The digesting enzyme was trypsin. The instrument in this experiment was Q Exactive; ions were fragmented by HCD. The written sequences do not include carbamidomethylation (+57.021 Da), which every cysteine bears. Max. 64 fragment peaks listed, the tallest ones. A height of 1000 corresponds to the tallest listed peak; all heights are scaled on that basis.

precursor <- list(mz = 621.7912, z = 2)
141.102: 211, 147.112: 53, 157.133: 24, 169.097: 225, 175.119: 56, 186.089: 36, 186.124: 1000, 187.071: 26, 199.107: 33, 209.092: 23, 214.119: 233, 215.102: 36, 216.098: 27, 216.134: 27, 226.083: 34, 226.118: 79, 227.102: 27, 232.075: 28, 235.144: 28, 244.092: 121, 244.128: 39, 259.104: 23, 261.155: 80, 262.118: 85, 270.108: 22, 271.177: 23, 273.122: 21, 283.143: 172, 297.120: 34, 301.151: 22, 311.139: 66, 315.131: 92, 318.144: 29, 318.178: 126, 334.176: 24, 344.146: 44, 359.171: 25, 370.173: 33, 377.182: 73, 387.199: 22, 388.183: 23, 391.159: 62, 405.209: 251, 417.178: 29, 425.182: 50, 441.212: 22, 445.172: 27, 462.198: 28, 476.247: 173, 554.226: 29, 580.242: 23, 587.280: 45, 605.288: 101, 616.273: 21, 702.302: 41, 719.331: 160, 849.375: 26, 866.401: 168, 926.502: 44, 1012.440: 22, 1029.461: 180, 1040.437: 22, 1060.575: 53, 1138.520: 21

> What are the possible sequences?
NVYFNEASGNK (99%)

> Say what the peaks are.
y1 147.112; a2 186.124; b2 214.119; internal-ASG 216.098; internal-NE-H2O 226.083; internal-NE 244.092; y2-NH3 244.128; internal-SGN 259.104; y2 261.155; internal-FN 262.118; internal-YF-CO 283.143; internal-NEA-H2O 297.120; y3-NH3 301.151; internal-YF 311.139; internal-NEA 315.131; y3 318.178; b3-H2O 359.171; b3 377.182; y4-H2O 387.199; y4-NH3 388.183; internal-FNE 391.159; y4 405.209; internal-YFN 425.182; internal-FNEA 462.198; y5 476.247; internal-YFNE 554.226; y6-H2O 587.280; y6 605.288; y7-NH3 702.302; y7 719.331; y8-NH3 849.375; y8 866.401; y9-NH3 1012.440; y9 1029.461

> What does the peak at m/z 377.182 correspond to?
At m/z 377.182 the ion is b3, which denotes the first 3 residues (NVY), charge 1+.

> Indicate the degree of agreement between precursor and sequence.
Error in ppm: +0.1 (calculated m/z 621.7911).

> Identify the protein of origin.
Tubulin beta chain (MMYC01_208387, A0A175W1F8), residues 48 to 58; it is shared, with other genes numbering 1.